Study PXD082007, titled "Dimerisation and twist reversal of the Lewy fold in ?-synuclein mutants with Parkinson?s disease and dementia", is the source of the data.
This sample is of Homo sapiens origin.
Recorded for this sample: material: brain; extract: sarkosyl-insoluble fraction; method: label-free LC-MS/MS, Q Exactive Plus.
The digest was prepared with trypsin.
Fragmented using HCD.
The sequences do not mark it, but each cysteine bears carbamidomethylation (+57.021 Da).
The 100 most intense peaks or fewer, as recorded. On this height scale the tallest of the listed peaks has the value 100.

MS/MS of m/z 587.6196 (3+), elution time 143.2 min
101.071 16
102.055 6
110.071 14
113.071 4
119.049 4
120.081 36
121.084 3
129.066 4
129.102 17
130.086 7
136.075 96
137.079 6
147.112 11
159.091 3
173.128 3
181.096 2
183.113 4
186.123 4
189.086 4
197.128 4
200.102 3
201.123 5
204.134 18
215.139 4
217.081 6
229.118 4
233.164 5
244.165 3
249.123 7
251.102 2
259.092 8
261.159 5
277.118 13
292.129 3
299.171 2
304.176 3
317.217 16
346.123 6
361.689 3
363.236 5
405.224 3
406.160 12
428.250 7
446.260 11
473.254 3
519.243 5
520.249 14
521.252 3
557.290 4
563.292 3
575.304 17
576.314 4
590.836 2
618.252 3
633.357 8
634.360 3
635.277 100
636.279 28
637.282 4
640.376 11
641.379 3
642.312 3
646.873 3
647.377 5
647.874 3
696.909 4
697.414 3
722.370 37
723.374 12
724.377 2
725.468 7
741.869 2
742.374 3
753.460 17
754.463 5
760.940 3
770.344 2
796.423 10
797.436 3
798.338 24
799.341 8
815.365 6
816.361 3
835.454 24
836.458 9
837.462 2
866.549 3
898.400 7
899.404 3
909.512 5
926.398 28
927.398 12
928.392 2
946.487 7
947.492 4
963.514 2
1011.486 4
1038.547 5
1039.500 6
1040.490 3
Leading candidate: RFTDDYQLFEELGK, probability 0.99
Elemental formula: C80H117N19O26
Error: -2.7 ppm
Source protein: Calcium/calmodulin-dependent protein kinase type II subunit gamma (CAMK2G, Q13555)
Position in protein: 9-22
Organism: Homo sapiens
Neutral mass: 1759.837 Da
Residues whose order the peaks leave open: R1-F2
Marked peaks:
ion	m/z
y1	147.11
y2	204.13
y3	317.22
y4	446.26
y5	575.30
y6	722.37
y6++	361.69
y7	835.45
y8	963.51
b2	304.18
b3	405.22
b4	520.25
b5	635.28
b6	798.34
b7	926.40
y1-H2O	129.10
y1-NH3	130.09
y2-H2O	186.12
y4-H2O	428.25
y5-H2O	557.29
y8-NH3	946.49
y8-H2O++	473.25
b5-NH3	618.25
a6	770.34
a7	898.40
internal TD-CO	189.09
internal TD	217.08
internal LF-CO	233.16
internal FT	249.12
internal EE	259.09
internal LF	261.16
internal FE	277.12
internal YQ	292.13
internal FEE	406.16
internal LFEE	519.24
immonium Q	101.07
immonium E	102.06
immonium F	120.08
immonium Y	136.08
immonium F M+1	121.08
immonium Y M+1	137.08
b4 M+1	521.25
b5 M+1	636.28
b5 M+2	637.28
y6 M+1	723.37
y6 M+2	724.38
b6 M+1	799.34
y7 M+1	836.46
y7 M+2	837.46
a7 M+1	899.40
b7 M+1	927.40
y8-NH3 M+1	947.49